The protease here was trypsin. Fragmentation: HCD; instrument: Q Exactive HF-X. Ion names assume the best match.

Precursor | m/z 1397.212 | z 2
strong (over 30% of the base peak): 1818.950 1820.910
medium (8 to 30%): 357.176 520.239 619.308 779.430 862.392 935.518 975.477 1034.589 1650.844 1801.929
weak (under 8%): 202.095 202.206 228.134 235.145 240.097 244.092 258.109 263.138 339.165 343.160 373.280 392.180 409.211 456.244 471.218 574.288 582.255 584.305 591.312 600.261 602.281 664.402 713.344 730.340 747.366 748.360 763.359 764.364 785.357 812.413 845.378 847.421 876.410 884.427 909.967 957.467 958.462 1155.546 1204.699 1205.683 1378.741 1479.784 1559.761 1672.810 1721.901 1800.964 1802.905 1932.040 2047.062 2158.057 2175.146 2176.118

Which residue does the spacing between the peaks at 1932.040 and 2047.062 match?
Taking the difference yields 115.022, in agreement with aspartate (D), residue mass 115.027.

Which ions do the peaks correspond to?
int(QV) at 228.134, a2 at 235.145, int(EQ-H2O) at 240.097, int(QD) at 244.092, int(EQ) at 258.109, b2 at 263.138, int(VEQ-H2O) at 339.165, int(VQD) at 343.160, int(VEQ) at 357.176, y3 at 373.280, b3 at 392.180, int(VEQV) at 456.244, int(QVQD) at 471.218, b4 at 520.239, a5 at 591.312, b5-NH3 at 602.281, b5 at 619.308, y5 at 664.402, b6-NH3 at 730.340, b6 at 747.366, y6 at 779.430, b7-NH3 at 845.378, b7 at 862.392, y17²⁺ at 909.967, y8 at 935.518, b8-H2O at 957.467, b8-NH3 at 958.462, b8 at 975.477, y9 at 1034.589, y11 at 1204.699, y12 at 1378.741, y13 at 1479.784, y15 at 1650.844, y16 at 1721.901, y17-NH3 at 1801.929, y17 at 1818.950, y18 at 1932.040, y19 at 2047.062, y20-NH3 at 2158.057

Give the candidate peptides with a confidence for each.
{"YVEQVQDIPAGNTC[Propionamide]GLVGVDQYLLK": 0.90}